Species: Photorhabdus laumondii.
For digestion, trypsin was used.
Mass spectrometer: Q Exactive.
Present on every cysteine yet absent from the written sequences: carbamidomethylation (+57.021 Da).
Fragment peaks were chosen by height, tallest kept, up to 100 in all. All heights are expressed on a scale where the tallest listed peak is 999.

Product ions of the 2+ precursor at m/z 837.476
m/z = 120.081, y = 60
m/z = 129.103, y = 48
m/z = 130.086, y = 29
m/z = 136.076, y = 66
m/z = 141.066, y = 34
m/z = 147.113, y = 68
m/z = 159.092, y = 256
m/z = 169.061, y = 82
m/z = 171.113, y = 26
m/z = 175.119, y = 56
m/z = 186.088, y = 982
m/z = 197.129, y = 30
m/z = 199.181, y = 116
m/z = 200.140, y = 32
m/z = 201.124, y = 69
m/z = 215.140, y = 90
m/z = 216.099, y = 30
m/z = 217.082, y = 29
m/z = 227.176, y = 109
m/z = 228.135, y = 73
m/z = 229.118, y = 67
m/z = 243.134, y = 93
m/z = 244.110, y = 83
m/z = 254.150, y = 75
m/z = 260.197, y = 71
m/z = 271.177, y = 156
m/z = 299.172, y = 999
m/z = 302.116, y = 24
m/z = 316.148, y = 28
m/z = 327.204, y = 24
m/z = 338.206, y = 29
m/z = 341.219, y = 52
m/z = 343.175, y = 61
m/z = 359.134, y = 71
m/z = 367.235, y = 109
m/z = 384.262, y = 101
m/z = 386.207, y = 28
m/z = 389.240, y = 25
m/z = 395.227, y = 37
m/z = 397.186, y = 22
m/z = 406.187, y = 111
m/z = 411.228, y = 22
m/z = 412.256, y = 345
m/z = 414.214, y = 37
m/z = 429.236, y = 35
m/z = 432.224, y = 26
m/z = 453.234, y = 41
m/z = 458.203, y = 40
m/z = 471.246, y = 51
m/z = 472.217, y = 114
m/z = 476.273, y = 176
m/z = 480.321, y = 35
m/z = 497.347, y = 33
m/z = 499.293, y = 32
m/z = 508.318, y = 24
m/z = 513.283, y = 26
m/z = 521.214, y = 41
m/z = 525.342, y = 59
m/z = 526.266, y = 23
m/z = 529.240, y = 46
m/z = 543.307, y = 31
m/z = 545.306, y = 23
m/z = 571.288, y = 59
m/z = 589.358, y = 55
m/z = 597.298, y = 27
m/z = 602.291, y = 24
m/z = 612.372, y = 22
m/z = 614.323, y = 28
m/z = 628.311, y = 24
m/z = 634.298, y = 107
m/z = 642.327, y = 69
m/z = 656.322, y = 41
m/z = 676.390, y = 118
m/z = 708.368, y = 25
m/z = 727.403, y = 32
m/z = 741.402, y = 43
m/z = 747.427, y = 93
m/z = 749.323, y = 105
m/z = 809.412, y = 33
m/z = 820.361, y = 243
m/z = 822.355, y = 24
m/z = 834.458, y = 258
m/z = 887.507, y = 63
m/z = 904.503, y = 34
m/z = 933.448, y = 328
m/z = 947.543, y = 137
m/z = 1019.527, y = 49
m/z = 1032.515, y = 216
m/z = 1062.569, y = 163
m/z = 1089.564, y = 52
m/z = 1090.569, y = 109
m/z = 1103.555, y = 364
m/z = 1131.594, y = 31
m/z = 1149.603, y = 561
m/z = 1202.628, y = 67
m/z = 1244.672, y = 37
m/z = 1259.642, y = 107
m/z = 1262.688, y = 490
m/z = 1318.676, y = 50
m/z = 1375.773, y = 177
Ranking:
1) ANIILSDISASISELK, 90%
Calculated mass: 1672.9247 Da
Cleavages seen: 14 of 15
From protein: Antitoxin (GPY51_20250, A0A6L9JQJ5)
Location: 2-17
Measured neutral mass: 1672.937 Da
Order not fixed by the main ion series: A1-N2
Peak annotations: y1-H2O (129.103); y1-NH3 (130.086); y1 (147.113); b2-NH3 (169.061); b2 (186.088); int II-CO (199.181); int NI-CO (200.140); int LS (201.124); int EL-CO (215.140); int SE (217.082); int II (227.176); int NI (228.135); int EL (243.134); y2 (260.197); a3 (271.177); b3 (299.172); int LSD (316.148); int NII (341.219); a4 (384.262); y3 (389.240); b4-NH3 (395.227); b4 (412.256); int ILSD (429.236); y4 (476.273); a5 (497.347); b5-NH3 (508.318); b5 (525.342); y5 (589.358); b6 (612.372); y6 (676.390); b7 (727.403); y7 (747.427); y8 (834.458); y9 (947.543); y10 (1062.569); y11-H2O (1131.594); y11 (1149.603); y12-H2O (1244.672); y12 (1262.688); y13 (1375.773)
Another precursor seems to contribute: LDWGVAVLADLDACR/2 at m/z 837.42, with y1 (175.119); b2 (229.118); y3 (406.187); b4 (472.217); y4 (521.214); b5 (571.288); y5 (634.298); b6 (642.327); b7 (741.402); y6 (749.323); y7 (820.361); y8 (933.448); y9 (1032.515); y10 (1103.555); y11 (1202.628); y12 (1259.642)